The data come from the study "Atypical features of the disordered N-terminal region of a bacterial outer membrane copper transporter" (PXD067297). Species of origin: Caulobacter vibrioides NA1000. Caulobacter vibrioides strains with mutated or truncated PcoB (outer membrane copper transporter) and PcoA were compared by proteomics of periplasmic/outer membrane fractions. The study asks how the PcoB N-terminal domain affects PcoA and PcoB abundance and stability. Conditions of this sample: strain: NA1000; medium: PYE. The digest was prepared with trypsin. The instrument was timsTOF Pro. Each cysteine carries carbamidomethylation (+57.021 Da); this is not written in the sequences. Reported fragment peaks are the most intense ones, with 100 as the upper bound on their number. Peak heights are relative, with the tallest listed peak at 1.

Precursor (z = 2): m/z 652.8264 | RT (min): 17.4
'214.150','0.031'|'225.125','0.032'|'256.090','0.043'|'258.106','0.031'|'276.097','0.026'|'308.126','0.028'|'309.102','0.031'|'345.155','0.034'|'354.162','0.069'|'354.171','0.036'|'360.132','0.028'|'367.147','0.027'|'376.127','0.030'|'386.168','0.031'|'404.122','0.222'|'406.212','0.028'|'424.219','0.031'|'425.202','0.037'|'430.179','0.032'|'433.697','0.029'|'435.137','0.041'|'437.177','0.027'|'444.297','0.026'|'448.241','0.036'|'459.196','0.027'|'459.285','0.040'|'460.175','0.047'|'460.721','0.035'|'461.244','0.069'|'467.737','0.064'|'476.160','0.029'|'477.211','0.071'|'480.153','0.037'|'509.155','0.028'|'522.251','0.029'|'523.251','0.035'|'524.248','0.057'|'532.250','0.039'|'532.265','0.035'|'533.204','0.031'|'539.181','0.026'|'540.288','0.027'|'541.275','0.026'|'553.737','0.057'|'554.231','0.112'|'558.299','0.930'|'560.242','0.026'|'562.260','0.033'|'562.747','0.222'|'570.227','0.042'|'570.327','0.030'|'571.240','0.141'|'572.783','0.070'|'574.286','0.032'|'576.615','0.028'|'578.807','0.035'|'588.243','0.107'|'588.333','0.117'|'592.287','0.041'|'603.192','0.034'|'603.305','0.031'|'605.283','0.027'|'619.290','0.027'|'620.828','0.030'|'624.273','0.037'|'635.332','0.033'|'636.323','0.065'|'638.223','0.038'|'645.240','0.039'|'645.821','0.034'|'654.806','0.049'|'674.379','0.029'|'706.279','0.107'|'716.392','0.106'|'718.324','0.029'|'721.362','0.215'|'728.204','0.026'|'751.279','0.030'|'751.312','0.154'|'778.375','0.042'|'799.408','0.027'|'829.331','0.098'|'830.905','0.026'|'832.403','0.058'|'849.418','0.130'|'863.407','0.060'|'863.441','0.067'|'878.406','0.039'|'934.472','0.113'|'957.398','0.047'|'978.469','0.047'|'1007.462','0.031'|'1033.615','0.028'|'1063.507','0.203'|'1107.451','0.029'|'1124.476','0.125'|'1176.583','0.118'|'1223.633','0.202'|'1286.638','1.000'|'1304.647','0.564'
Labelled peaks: 225.125 (b2-NH3), 354.162 (b3-NH3), 424.219 (b4-H2O), 425.202 (b4-NH3), 459.285 (y4), 467.737 (y8^2), 523.251 (y9-H2O^2), 532.265 (y9^2), 570.327 (y5-H2O), 588.333 (y5), 620.828 (p-CH4SO^2), 716.392 (y6), 829.331 (b7-NH3), 863.441 (y7), 934.472 (y8), 957.398 (b8-NH3), 1063.507 (y9), 1176.583 (y10), 1304.647 (p)
Putative IDs: {"QLEAM(+15.99)QEQIAK": "secure, 99%"}
PTMs: oxidation on M5 | Chemical formula: C54H93N15O20S | Monoisotopic mass: 1303.6442 Da | Bond coverage: 7 of 10 | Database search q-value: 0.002 | Observed mass: 1303.638 Da | Residues whose order the peaks leave open: Q8-K11